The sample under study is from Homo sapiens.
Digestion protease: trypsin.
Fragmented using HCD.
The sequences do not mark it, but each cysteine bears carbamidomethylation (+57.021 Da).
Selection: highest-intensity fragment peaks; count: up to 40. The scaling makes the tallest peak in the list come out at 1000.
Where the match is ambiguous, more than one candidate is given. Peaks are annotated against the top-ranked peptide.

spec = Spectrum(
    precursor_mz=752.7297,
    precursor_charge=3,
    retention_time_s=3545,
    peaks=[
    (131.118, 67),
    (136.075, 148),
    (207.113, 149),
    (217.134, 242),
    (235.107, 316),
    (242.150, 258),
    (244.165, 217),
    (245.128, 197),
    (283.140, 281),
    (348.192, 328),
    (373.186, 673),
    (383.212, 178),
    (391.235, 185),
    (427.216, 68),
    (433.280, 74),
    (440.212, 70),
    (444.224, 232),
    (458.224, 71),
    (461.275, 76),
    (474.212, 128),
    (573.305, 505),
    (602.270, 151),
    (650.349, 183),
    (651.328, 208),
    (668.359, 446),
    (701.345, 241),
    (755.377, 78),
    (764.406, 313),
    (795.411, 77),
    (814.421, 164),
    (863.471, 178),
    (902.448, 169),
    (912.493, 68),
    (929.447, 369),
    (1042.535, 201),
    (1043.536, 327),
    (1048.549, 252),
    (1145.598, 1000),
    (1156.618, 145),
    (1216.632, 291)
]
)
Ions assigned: 1145.60 (y10) | 373.19 (int(PFQ)) | 573.31 (y10++) | 668.36 (b6) | 764.41 (y6) | 1216.63 (y11) | 283.14 (int(PGQ)) | 242.15 (b2) | 1048.55 (y9) | 217.13 (int(PF-CO)) | 444.22 (int(PFQA)) | 244.17 (y2) | 651.33 (y5) | 245.13 (int(PF)) | 391.24 (y3) | 650.35 (b6-H2O) | 863.47 (y7) | 458.22 (b4) | 440.21 (b4-H2O) | 427.22 (int(SEPL)) | 912.49 (b8)
Hits:
1) LQSEPLPFQAPGQVLMEFPK [0.99]
Mods: none
Calculated monoisotopic mass: 2255.1660 Da
Intensity explained: 64%
Backbone bonds with an ion: 12 of 19
Protein: tRNA (cytosine(38)-C(5))-methyltransferase (TRDMT1, O14717)
Location: 169-188
Taxon: Homo sapiens
Observed mass: 2255.167 Da